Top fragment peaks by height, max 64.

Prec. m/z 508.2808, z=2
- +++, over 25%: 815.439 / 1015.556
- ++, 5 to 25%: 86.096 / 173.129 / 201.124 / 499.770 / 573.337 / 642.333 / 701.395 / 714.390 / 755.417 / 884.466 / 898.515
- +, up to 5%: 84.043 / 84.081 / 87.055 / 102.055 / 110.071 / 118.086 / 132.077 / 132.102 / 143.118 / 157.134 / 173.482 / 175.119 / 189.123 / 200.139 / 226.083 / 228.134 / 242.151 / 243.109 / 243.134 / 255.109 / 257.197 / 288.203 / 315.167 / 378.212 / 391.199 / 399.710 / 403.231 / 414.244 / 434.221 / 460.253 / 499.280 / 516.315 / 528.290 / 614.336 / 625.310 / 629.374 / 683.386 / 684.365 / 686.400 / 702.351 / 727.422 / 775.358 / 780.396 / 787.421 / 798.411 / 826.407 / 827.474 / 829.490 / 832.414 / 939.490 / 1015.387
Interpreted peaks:
1015.556 → precursor
815.439 → y7
173.129 → a2
86.096 → L/I immonium
573.337 → y5
884.466 → b8
201.124 → b2
701.395 → y6
499.770 → precursor-17^2+
798.411 → y7-17
288.203 → y2
132.102 → y1
403.231 → y3
87.055 → N immonium
499.280 → precursor-18^2+
243.109 → int(NQ)
200.139 → int(IN-28)
516.315 → y4
684.365 → y6-17
84.043 → Q-17 immonium
315.167 → b3
434.221 → b8-17^2+
228.134 → int(IN)
683.386 → y6-18
399.710 → y7-17^2+
Top candidate: SINQGLDRL (confidence 99%)
Modified residues: none
Formula: C42H74N14O15
Intensity explained: 75%
Protein match: Alpha-2-macroglobulin receptor-associated protein (LRPAP1, P30533)
Species: Homo sapiens
Observed mass: 1014.547 Da
Order taken from the database: S1-I2

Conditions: Organism of origin: Homo sapiens. The sample: run type: fraction series; strain: SK-N-MC expressing HLA-A*02:01; material: cells; health: Ewing sarcoma; treatment: untreated; extract: HLA class I peptides (bb7.2 immunoprecipitation); fraction: 8. Sample preparation did not include digestion with a protease. Instrument of acquisition: Orbitrap Fusion.